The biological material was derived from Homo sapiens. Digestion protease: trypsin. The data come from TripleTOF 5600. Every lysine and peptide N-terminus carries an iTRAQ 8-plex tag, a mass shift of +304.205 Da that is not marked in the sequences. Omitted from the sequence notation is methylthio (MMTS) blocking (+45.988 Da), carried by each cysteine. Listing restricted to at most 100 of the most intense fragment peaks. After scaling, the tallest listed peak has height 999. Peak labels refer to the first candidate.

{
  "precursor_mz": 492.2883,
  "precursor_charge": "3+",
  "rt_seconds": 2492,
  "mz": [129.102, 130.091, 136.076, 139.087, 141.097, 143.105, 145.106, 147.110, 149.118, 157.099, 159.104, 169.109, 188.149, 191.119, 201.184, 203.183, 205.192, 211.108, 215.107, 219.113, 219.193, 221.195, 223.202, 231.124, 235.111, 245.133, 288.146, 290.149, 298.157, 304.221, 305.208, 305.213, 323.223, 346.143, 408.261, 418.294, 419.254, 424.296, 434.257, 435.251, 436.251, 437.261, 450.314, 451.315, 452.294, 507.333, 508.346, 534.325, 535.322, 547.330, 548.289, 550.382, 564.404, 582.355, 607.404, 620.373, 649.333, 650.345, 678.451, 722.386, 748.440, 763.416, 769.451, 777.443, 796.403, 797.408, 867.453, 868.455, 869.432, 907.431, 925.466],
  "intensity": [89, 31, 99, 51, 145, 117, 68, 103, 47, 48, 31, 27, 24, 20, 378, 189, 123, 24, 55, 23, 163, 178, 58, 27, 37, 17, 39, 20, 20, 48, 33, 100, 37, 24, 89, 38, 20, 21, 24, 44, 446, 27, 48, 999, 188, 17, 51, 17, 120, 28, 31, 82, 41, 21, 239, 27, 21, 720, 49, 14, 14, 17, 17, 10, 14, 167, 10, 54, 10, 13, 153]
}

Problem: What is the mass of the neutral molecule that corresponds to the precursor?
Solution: The m/z less the proton mass (1.00728), all multiplied by 3, is 1473.843 Da.

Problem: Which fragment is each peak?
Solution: y1 (451.315) | b3 (650.345) | b1 (436.251) | y3 (607.404) | b4 (797.408) | b6 (925.466) | b2 (535.322) | a1 (408.261) | y2 (550.382) | b5 (868.455) | y4 (678.451) | whole tag (305.208) | int FA (219.113) | a2 (507.333)

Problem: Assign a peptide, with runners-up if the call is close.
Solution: MVDFAGVK - 99%

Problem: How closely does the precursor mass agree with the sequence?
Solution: A theoretical m/z of 492.2898 puts the error at -3.0 ppm.

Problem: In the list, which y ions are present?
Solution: y1, y2, y3 and y4.

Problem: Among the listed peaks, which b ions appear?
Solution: b1, b2, b3, b4, b5 and b6.